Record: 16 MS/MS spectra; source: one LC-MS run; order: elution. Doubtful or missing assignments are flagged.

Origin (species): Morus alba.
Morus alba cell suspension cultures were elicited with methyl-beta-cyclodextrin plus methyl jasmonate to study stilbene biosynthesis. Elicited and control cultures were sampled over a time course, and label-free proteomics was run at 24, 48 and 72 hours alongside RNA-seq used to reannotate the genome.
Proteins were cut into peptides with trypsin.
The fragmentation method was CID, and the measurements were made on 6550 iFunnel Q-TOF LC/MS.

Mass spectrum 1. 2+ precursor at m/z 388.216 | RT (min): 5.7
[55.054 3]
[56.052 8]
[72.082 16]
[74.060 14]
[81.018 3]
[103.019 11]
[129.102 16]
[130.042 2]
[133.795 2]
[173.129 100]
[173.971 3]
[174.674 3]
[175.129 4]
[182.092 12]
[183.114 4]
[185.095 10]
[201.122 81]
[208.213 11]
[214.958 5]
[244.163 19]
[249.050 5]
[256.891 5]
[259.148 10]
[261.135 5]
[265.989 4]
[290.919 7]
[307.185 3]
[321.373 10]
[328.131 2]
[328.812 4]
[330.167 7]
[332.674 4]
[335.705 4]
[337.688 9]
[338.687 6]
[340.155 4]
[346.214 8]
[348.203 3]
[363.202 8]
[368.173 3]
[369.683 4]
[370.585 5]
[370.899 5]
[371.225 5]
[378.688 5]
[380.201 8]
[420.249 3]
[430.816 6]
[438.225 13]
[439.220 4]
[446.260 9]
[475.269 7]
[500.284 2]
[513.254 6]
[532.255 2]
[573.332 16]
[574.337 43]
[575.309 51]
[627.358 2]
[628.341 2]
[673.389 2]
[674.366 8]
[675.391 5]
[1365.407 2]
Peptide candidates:
1. TVETTPK 0.85
Mods: none
Source protein: Pyruvate dehydrogenase E1 component subunit alpha-1 (L484_000057, W9SMJ1)
Peak annotations:
72.082: immonium V
74.060: a1
129.102: y1-H2O
173.129: a2
183.114: b2-H2O
201.122: b2
244.163: y2
330.167: b3
337.688: y6(2+)
446.260: y4
532.255: b5
575.309: y5
674.366: y6

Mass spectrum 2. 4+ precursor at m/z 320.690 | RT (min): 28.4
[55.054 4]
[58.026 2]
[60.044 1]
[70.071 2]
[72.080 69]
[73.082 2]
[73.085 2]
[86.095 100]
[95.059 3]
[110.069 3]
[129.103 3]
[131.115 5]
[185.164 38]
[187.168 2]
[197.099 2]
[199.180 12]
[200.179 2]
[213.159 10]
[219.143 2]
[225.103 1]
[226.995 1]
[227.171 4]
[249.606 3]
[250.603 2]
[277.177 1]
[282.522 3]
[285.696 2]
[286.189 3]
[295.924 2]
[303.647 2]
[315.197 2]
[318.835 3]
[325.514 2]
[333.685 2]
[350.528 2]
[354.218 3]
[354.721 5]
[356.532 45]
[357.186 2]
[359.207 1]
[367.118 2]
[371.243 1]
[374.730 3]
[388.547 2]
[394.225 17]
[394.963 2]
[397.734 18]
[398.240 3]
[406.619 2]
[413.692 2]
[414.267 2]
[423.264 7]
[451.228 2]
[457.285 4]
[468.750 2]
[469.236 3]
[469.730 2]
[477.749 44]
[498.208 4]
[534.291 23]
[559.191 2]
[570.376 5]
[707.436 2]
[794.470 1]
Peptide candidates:
1. VILC(cam)SHLGRPK 0.99
Mods: carbamidomethylation on C4
Source protein: Phosphoglycerate kinase (L484_003013, W9QWX1)
Peak annotations:
60.044: immonium S
72.080: immonium V
86.095: immonium L/I
110.069: immonium H
129.103: y1-H2O
185.164: a2
213.159: b2
277.177: y5-NH3(2+)
318.835: y8(3+)
354.218: y6(2+)
356.532: y9(3+)
394.225: y10(3+)
397.734: y7(2+)
457.285: y4
469.236: y8-NH3(2+)
477.749: y8(2+)
498.208: int(LC(cam)SH)
534.291: y9(2+)
570.376: y5
707.436: y6

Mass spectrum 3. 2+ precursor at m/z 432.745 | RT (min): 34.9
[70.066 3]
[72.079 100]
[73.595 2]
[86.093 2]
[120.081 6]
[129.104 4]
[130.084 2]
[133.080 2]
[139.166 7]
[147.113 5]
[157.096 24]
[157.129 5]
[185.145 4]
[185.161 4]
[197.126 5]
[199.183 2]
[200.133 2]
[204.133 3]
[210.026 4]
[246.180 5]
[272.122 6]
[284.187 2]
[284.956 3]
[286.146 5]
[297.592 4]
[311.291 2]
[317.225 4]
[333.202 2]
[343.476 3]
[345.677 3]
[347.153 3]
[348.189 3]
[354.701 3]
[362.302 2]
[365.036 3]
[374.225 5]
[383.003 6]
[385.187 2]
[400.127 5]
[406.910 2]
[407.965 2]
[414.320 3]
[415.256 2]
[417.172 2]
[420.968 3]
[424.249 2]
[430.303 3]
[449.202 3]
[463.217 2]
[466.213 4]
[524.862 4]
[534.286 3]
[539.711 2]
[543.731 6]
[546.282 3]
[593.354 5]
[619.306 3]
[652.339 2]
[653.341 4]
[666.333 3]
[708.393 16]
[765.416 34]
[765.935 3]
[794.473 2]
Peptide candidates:
1. VGDYLAVK 0.98
Mods: none
Source protein: NADH-cytochrome b5 reductase (L484_020174, W9QYB4)
Peak annotations:
72.079: immonium V
129.104: a2
130.084: y1-NH3
147.113: y1
157.096: b2
246.180: y2
272.122: b3
348.189: int(YLA)
354.701: y6(2+)
417.172: b4-H2O
430.303: y4
449.202: int(GDYL)
463.217: int(DYLA)
619.306: b6
708.393: y6
765.416: y7

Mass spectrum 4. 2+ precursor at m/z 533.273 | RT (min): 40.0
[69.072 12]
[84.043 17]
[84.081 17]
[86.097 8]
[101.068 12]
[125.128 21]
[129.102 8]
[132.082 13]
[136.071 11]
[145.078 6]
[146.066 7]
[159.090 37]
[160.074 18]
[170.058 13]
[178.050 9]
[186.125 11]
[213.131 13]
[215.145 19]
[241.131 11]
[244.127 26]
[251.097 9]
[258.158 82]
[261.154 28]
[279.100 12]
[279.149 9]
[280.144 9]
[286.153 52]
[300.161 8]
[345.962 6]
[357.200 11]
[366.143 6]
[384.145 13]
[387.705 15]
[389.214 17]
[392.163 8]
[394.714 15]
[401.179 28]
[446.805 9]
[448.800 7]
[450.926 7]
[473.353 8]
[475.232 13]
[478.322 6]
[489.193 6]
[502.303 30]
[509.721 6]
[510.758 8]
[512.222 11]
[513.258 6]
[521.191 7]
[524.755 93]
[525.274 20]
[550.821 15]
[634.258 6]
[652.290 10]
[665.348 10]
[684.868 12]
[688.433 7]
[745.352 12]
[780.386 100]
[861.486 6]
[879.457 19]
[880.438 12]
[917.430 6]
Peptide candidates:
1. WVDYIQNK 0.99
Mods: none
Source protein: Putative methionine--tRNA ligase (L484_011249, W9RLU8)
Peak annotations:
84.043: immonium Q-NH3
84.081: immonium K-NH3
86.097: immonium L/I
129.102: y1-H2O
159.090: immonium W
244.127: y2-NH3
258.158: a2
261.154: y2
286.153: b2
389.214: y3
401.179: b3
502.303: y4
524.755: precursor-NH3(2+)
780.386: y6
879.457: y7

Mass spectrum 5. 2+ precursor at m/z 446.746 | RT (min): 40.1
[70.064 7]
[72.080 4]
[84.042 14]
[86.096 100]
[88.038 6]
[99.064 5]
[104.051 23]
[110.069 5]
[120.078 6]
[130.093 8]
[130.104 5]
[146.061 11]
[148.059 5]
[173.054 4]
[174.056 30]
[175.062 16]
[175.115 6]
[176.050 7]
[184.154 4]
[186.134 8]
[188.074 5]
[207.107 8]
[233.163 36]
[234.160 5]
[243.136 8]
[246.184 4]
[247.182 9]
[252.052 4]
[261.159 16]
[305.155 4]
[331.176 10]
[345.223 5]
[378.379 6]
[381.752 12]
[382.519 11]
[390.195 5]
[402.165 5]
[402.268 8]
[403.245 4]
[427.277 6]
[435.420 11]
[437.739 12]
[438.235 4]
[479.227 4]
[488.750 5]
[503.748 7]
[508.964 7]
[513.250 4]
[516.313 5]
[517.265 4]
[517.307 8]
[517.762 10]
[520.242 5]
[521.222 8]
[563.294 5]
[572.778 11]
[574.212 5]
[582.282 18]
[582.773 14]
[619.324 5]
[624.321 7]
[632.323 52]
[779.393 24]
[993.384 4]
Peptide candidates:
1. LFDDGVVK 0.95
Mods: none
Source protein: Aldo-keto reductase family 4 member C10 (L484_016980, W9QG57)
Peak annotations:
72.080: immonium V
86.096: immonium L/I
88.038: immonium D
120.078: immonium F
173.054: int(DG)
233.163: a2
246.184: y2
261.159: b2
390.195: y7(2+)
402.268: y4
437.739: precursor-H2O(2+)
438.235: precursor-NH3(2+)
517.307: y5
632.323: y6
779.393: y7

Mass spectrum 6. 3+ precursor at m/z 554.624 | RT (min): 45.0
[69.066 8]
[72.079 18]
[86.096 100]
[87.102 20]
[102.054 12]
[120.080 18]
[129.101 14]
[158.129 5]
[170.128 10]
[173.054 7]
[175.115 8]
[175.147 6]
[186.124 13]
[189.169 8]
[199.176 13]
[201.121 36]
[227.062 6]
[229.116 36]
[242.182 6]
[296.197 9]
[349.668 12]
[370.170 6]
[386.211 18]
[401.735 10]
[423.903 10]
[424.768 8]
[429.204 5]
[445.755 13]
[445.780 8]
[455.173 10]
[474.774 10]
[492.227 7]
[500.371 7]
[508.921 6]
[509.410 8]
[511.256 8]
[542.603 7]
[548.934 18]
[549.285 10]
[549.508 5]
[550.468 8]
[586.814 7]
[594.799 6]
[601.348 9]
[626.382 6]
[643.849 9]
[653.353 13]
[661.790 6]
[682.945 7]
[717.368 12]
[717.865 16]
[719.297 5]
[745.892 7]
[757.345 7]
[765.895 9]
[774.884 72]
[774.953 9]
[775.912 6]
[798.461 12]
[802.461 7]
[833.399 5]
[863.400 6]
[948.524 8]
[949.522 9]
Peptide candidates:
1. IDEDQIFISSKPNR 0.90
Mods: none
Source protein: Maternal effect embryo arrest 59 (L484_009299, W9QYM1)
Peak annotations:
86.096: immonium L/I
102.054: immonium E
120.080: immonium F
201.121: a2
229.116: b2
386.211: y3
455.173: b4-H2O
474.774: y8(2+)
586.814: y10-NH3(2+)
601.348: y5
643.849: y11-H2O(2+)
717.368: y12(2+)
717.865: y12(2+) 13C
765.895: y13-H2O(2+)
774.884: y13(2+)
948.524: y8
949.522: y8 13C

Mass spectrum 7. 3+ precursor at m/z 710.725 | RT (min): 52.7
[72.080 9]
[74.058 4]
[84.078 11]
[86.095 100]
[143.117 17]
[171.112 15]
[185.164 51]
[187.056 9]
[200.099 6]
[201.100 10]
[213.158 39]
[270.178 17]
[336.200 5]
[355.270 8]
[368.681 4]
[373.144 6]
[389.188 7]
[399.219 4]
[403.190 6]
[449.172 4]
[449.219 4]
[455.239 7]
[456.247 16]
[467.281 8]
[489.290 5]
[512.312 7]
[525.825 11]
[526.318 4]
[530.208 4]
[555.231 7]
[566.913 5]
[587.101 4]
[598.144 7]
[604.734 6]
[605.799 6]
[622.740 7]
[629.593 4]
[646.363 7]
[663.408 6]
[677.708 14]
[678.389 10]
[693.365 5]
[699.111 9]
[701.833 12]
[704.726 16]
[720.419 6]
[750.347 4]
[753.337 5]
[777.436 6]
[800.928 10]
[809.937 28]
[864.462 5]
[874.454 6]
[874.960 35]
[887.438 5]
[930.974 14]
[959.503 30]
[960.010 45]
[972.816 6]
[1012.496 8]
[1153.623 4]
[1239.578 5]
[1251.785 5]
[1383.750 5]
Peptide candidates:
1. VIGIEPTESNILSGGKPGPHK 0.90
Mods: none
Source protein: Cysteine synthase (L484_020384, W9RQQ6)
Peak annotations:
72.080: immonium V
86.095: immonium L/I
143.117: int(IG-CO)
171.112: int(IG)
185.164: a2
213.158: b2
270.178: b3
512.312: b5
646.363: y13(2+)
704.726: precursor-H2O(3+)
720.419: y7
777.436: y8
800.928: y16-H2O(2+)
809.937: y16(2+)
864.462: y9
874.454: y17(2+)
959.503: y19(2+)
960.010: y19(2+) 13C
1153.623: b11

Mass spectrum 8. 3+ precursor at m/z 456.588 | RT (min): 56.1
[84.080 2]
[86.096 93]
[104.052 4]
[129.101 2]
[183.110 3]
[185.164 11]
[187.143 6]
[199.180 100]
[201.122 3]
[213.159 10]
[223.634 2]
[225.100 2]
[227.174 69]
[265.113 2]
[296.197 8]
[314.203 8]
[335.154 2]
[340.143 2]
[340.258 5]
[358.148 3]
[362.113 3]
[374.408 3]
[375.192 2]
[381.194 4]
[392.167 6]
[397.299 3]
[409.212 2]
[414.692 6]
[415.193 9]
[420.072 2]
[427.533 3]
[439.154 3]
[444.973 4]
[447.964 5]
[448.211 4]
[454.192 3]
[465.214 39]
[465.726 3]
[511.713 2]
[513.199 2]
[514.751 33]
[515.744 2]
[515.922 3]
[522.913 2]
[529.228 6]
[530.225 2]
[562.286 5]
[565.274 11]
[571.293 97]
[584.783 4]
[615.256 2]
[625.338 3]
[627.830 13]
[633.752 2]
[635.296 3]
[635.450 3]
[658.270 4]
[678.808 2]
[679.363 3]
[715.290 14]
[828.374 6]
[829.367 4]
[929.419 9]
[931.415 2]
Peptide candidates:
1. LLLVTLGEHGC(cam)R 0.99
Mods: carbamidomethylation on C11
Peak annotations:
86.096: immonium L/I
183.110: int(VT-H2O)
185.164: int(LV-CO)
199.180: a2
201.122: int(VT)
213.159: int(LV)
227.174: b2
265.113: y4(2+)
340.258: b3
358.148: y6(2+)
381.194: y10(3+)
392.167: y3
414.692: y7(2+)
465.214: y8(2+)
514.751: y9(2+)
529.228: y4
562.286: y10-H2O(2+)
571.293: y10(2+)
627.830: y11(2+)
635.450: b6-H2O
658.270: y5
715.290: y6
828.374: y7
929.419: y8

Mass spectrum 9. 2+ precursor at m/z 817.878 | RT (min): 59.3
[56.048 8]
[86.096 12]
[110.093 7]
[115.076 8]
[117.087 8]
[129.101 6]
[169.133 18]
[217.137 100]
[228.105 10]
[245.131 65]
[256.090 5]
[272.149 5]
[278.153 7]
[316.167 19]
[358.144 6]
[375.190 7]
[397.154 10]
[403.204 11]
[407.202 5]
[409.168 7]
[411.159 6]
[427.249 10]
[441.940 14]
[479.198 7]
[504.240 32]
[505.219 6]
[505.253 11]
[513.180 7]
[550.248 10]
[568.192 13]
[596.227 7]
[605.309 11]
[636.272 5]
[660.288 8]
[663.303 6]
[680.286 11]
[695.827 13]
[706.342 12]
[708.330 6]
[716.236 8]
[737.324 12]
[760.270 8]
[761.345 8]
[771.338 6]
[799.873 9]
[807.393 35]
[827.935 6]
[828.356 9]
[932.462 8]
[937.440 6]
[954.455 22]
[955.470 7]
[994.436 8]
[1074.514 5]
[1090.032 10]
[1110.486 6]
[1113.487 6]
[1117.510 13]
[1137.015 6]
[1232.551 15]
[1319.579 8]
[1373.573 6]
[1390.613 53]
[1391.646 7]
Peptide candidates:
1. IMASDYFTTTPEMK 0.99
Mods: none
Source protein: Glycine-rich protein (L484_021067, W9R1K2)
Peak annotations:
86.096: immonium L/I
129.101: y1-H2O
217.137: a2
245.131: b2
278.153: y2
316.167: b3
358.144: int(PEM)
403.204: b4
407.202: y3
504.240: y4
660.288: y11(2+)
695.827: y12(2+)
706.342: y6
761.345: y13(2+)
807.393: y7
828.356: b7
937.440: y8-NH3
954.455: y8
1113.487: b10-H2O
1117.510: y9
1232.551: y10
1319.579: y11
1373.573: y12-NH3
1390.613: y12

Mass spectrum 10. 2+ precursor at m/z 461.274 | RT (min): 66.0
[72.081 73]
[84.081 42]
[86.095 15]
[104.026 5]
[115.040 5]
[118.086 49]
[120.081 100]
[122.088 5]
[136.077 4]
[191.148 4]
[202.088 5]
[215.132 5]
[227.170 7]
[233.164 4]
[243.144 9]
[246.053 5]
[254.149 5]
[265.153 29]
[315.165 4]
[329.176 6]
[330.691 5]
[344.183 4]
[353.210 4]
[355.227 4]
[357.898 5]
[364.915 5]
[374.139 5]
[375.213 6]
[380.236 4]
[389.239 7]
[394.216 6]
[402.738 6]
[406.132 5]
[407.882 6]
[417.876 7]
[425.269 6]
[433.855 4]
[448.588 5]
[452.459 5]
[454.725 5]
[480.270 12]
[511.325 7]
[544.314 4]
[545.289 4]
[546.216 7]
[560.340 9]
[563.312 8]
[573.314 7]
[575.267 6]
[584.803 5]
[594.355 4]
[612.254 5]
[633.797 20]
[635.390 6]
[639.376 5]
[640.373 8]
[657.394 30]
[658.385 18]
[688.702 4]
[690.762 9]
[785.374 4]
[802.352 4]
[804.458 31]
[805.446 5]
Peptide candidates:
1. KNTLSLFV 0.90
Mods: none
Source protein: protein disulfide-isomerase (L484_001906, W9R6P5)
Peak annotations:
72.081: immonium V
84.081: immonium K-NH3
86.095: immonium L/I
118.086: y1
120.081: immonium F
243.144: b2
265.153: y2
394.216: b7-NH3(2+)
402.738: b7(2+)
544.314: b5
560.340: y5-H2O
639.376: b6-H2O
640.373: b6-NH3
657.394: b6
804.458: b7

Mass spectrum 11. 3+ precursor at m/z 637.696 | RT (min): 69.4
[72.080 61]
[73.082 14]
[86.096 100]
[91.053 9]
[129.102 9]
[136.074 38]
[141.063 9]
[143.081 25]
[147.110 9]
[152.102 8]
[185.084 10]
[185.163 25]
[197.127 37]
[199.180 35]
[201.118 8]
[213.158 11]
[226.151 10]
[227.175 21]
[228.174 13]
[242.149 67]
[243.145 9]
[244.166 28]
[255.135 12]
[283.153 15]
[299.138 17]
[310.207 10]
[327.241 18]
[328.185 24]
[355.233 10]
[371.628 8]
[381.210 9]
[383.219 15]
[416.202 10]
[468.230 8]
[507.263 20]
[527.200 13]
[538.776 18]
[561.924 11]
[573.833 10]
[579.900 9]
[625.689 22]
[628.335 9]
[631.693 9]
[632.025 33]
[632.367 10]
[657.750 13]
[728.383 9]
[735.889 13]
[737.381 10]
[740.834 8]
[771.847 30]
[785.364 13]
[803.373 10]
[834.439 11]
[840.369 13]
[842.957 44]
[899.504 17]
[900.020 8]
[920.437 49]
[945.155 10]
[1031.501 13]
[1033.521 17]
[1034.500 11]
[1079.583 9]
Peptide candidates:
1. LLTISNHVSNILVM(ox)VNK 0.90
Mods: oxidation on M14
Source protein: Pectinesterase (L484_011120, W9QFI6)
Peak annotations:
72.080: immonium V
86.096: immonium L/I
129.102: y1-H2O
147.110: y1
199.180: a2
227.175: b2
243.145: y2-H2O
507.263: y4
631.693: precursor-H2O(3+)
632.025: precursor-NH3(3+)
735.889: y13(2+)
834.439: y15-NH3(2+)
842.957: y15(2+)
899.504: y16(2+)
1079.583: b10

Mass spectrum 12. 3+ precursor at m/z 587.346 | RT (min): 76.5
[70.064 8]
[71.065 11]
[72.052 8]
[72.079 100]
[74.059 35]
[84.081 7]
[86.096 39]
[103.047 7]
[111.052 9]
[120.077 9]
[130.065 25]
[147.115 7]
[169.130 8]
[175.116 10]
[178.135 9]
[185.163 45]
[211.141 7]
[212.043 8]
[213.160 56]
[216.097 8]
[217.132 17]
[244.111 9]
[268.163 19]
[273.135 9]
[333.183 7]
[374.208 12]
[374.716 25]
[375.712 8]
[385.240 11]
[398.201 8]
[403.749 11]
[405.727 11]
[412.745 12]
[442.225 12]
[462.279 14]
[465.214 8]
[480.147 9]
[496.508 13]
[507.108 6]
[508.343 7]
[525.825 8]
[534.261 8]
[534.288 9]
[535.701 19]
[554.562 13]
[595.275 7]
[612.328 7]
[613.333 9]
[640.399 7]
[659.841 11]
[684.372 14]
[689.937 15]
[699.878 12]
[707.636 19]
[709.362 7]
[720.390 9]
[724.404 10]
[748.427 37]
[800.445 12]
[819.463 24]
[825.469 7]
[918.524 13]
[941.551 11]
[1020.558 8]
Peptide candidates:
1. VLIVTNTTVAPLYLDK 0.90
Mods: none
Source protein: 3-dehydroquinate synthase, chloroplastic (L484_026650, W9SKI7)
Peak annotations:
70.064: immonium P
72.079: immonium V
74.059: y1(2+)
84.081: immonium K-NH3
86.096: immonium L/I
147.115: y1
185.163: a2
213.160: b2
216.097: int(TN)
268.163: int(VAP)
374.208: int(PLY)
374.716: y6(2+)
508.343: b5-H2O
640.399: b6
659.841: y12-NH3(2+)
748.427: y6
819.463: y7
825.469: b8-NH3
918.524: y8
941.551: b9

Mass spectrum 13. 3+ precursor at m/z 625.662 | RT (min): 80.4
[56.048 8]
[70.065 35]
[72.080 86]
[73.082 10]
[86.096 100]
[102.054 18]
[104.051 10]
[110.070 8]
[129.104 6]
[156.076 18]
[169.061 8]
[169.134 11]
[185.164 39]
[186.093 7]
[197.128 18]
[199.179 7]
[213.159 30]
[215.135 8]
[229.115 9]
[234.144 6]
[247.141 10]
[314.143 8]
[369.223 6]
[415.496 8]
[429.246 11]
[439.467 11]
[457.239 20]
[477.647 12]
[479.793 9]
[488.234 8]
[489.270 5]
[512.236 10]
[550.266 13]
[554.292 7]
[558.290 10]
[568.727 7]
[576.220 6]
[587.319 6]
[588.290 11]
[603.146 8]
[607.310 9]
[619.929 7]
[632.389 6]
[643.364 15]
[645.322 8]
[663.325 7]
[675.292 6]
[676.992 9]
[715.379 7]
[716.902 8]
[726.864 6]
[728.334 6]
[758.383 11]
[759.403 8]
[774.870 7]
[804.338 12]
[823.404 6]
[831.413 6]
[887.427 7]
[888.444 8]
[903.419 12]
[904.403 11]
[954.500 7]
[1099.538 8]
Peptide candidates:
1. VFLESSLPVVEYYDSK 0.90
Mods: none
Peak annotations:
70.065: immonium P
72.080: immonium V
73.082: immonium V 13C
86.096: immonium L/I
102.054: immonium E
169.134: int(PV-CO)
197.128: int(PV)
234.144: y2
247.141: b2
489.270: b4
512.236: y4
550.266: y9(2+)
558.290: b5-H2O
645.322: b6-H2O
663.325: b6
675.292: y5
804.338: y6
888.444: y15(2+)
903.419: y7
1099.538: y9

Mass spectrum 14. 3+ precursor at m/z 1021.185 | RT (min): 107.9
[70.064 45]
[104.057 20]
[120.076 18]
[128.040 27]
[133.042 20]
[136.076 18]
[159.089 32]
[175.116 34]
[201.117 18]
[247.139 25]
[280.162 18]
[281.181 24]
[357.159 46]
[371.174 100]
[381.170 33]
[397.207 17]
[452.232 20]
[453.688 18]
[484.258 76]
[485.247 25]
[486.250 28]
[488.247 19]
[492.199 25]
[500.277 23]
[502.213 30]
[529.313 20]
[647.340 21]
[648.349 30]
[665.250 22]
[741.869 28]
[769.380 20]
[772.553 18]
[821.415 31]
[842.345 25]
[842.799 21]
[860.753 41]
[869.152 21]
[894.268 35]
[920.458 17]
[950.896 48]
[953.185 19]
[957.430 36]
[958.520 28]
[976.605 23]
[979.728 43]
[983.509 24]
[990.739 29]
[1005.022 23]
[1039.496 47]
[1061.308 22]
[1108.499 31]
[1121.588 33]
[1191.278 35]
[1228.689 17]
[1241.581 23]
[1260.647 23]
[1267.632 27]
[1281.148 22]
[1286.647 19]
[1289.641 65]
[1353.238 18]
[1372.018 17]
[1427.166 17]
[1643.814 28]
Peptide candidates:
1. LPC(cam)IPGELPTLNDWENHLTTIFPEVR 0.60
Peak annotations:
70.064: immonium P
133.042: immonium C(cam)
159.089: immonium W
175.116: y1
371.174: b3
397.207: int(IPGE)
484.258: b4
500.277: y4
529.313: y9-H2O(2+)
647.340: y5
821.415: y13(2+)
983.509: y16-H2O(2+)
1281.148: y22-NH3(2+)
1289.641: y22(2+)

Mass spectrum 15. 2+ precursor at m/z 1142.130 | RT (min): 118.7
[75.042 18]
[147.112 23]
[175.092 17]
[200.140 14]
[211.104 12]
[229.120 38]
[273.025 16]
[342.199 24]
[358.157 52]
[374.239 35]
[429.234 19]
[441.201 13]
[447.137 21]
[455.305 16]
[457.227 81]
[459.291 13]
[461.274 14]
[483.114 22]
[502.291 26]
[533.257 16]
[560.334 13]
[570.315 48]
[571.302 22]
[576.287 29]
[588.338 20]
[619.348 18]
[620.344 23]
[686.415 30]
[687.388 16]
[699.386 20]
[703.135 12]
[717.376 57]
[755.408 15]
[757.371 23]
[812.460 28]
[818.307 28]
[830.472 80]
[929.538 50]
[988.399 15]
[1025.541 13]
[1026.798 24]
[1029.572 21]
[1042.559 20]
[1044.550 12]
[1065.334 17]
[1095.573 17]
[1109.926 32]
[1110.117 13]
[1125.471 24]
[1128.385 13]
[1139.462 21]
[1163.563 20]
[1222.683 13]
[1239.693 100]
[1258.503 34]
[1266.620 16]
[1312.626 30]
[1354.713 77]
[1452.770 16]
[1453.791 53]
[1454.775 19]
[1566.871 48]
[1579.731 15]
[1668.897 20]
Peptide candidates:
1. DLEVLFLVDPIDEVAIQNLK 0.99
Mods: none
Source protein: Heat shock protein 90 (L484_020019, W9SBQ7)
Peak annotations:
147.112: y1
211.104: b2-H2O
229.120: b2
342.199: int(LEV)
358.157: b3
374.239: y3
429.234: a4
457.227: b4
502.291: y4
570.315: b5
620.344: y11(2+)
686.415: y6
717.376: b6
812.460: b7-H2O
830.472: b7
929.538: b8
1029.572: y9
1044.550: b9
1222.683: y11-NH3
1239.693: y11
1354.713: y12
1453.791: y13
1566.871: y14
1668.897: b15

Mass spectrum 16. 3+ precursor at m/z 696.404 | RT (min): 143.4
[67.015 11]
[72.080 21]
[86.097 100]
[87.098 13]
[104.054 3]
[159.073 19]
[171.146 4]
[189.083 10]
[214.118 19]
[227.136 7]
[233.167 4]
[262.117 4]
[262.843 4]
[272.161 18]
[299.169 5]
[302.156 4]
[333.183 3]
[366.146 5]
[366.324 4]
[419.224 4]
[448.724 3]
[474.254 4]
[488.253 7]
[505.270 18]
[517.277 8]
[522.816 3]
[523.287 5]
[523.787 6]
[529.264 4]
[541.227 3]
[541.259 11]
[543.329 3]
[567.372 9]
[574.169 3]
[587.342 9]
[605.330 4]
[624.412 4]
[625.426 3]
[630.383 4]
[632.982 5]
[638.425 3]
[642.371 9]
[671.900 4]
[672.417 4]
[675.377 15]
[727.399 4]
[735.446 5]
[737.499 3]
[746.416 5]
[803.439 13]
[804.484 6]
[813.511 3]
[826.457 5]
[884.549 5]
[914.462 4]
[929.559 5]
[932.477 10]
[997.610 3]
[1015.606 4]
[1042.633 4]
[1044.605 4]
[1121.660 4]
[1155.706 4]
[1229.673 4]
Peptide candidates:
1. SALFGGVLLALIEGAGIMLNK 0.99
Mods: none
Source protein: Mitochondrial import inner membrane translocase subunit TIM17-2 (L484_006999, W9SV38)
Peak annotations:
72.080: immonium V
86.097: immonium L/I
104.054: immonium M
159.073: b2
214.118: int(GGV)
262.117: int(FGG)
272.161: b3
299.169: int(GAGI)
419.224: b4
488.253: y4-NH3
505.270: y4
523.287: y10(2+)
523.787: y10(2+) 13C
671.900: y13(2+)
675.377: y6
727.399: b8-H2O
746.416: y7
803.439: y8
826.457: y17-NH3(2+)
914.462: y9-H2O
929.559: b10
932.477: y9
1042.633: b11
1155.706: b12
1229.673: y12